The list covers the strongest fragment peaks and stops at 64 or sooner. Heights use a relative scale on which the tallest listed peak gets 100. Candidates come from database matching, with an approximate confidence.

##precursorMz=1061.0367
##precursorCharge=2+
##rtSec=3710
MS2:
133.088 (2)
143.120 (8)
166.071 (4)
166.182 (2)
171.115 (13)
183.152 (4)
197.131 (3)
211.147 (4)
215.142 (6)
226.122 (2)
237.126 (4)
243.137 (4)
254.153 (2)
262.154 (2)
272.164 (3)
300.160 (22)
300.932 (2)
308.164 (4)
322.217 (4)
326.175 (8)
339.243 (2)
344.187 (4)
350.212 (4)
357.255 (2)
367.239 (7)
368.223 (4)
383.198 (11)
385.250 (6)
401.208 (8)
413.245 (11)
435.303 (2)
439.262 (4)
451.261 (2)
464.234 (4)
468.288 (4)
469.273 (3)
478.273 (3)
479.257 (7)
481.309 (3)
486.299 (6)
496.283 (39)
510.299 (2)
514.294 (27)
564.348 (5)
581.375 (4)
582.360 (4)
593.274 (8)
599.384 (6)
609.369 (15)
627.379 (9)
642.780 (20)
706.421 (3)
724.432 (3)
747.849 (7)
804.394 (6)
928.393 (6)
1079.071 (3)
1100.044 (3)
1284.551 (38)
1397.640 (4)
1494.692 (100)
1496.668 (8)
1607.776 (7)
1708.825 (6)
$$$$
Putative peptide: GIEITLPLPQMGYDEAMSR
Conf.: very high
Alternative assignments: none
Theoretical neutral mass: 2120.0282 Da
Precursor mass error: +14.4 ppm
Backbone bonds with an ion: 11 of 18
Protein: Aspartate--tRNA ligase (aspS, A0A7Z8CXB2)
Residues: 266-284
Peak identities: a2 (143.12), b2 (171.12), internal-LP-CO (183.15), internal-IT-H2O (197.13), internal-LP (211.15), internal-IT (215.14), internal-PQ (226.12), internal-IE (243.14), y2 (262.15), a3 (272.16), b3 (300.16), internal-EIT-H2O (326.18), internal-EIT (344.19), a4 (385.25), b4 (413.25), y4 (464.23), a5 (486.30), b5-H2O (496.28), b5 (514.29), y5 (593.27), a6 (599.38), b6-H2O (609.37), b6 (627.38), y11++ (642.78), b7-H2O (706.42), b7 (724.43), y13++ (747.85), y14++ (804.39), y8 (928.39), y11 (1284.55), y12 (1397.64), y13 (1494.69), y14 (1607.78), y15 (1708.83)

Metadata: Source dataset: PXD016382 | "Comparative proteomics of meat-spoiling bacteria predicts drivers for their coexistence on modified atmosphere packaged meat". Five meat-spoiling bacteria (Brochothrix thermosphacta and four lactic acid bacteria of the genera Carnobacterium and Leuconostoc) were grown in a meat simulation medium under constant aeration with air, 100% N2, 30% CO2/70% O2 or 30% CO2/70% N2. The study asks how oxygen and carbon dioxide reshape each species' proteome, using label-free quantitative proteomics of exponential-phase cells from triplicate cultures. Sample conditions: material: bacterial cells; medium: meat simulation medium; time: exponential growth phase. The peptides come from proteins digested with trypsin. Setup: Q Exactive HF-X, HCD.